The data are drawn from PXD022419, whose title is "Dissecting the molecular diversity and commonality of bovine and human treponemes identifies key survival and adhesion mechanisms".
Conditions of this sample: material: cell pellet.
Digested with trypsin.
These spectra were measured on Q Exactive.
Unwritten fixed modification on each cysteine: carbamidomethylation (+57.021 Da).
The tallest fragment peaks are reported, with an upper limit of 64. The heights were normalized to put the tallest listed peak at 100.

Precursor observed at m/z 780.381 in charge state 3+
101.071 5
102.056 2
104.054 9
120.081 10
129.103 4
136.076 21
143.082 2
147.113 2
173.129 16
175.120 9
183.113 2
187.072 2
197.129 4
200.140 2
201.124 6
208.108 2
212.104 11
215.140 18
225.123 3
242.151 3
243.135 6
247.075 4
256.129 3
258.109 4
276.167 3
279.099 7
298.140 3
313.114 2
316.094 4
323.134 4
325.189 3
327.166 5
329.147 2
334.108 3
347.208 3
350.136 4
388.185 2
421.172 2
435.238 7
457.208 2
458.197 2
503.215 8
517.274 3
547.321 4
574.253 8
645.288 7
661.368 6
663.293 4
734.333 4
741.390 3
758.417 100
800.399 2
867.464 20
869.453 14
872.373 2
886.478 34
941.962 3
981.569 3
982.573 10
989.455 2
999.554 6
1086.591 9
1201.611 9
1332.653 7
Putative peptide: ELYDAAASSVMDSIQPNISATR [99%]
Theoretical neutral mass: 2338.1111 Da
Bond coverage: 14 of 21
Observed mass: 2338.121 Da
Marked peaks: 175.120: y1, 276.167: y2, 347.208: y3, 547.321: y5, 661.368: y6, 758.417: y7, 886.478: y8, 999.554: y9, 1086.591: y10, 1201.611: y11, 1332.653: y12, 243.135: b2, 663.293: b6, 734.333: b7, 741.390: y7-17, 869.453: y8-17, 225.123: b2-18, 388.185: b3-18, 503.215: b4-18, 574.253: b5-18, 645.288: b6-18, 989.455: b10-18, 102.056: a1, 215.140: a2, 143.082: int AA, 173.129: int SI-28, 183.113: int SI-18, 187.072: int DA, 201.124: int SI, 212.104: int PN, 242.151: int IQ, 247.075: int MD, 258.109: int DAA, 279.099: int YD, 325.189: int PNI, 329.147: int DAAA, 334.108: int MDS, 350.136: int YDA, 421.172: int YDAA, 101.071: immonium Q, 104.054: immonium M, 136.076: immonium Y